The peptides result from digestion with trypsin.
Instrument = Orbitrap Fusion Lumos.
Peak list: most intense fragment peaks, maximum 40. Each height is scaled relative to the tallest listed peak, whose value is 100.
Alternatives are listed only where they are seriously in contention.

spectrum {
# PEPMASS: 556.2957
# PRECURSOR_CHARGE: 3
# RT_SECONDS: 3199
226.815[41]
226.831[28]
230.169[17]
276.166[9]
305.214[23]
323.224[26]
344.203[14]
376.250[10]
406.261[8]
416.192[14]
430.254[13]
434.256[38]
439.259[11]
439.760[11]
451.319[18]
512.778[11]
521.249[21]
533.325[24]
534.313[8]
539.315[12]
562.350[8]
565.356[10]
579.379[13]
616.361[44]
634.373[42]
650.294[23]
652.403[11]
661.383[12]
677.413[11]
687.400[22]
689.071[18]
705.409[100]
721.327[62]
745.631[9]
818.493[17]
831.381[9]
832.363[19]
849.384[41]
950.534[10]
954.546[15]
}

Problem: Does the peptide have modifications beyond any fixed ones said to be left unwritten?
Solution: Modified: yes (a TMTpro tag on the N-terminus).

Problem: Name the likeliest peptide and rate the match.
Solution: [+304.2071]-EVTAIQAENMTR
Conf.: 99%

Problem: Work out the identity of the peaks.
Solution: 276.166: y2; 305.214: cleaved tag; 406.261: a1; 416.192: y7-H2O^2; 434.256: b1; 521.249: y4; 533.325: b2; 616.361: b3-H2O; 634.373: b3; 650.294: y5; 677.413: a4; 687.400: b4-H2O; 705.409: b4; 721.327: y6; 818.493: b5; 831.381: y7-H2O; 832.363: y7-NH3; 849.384: y7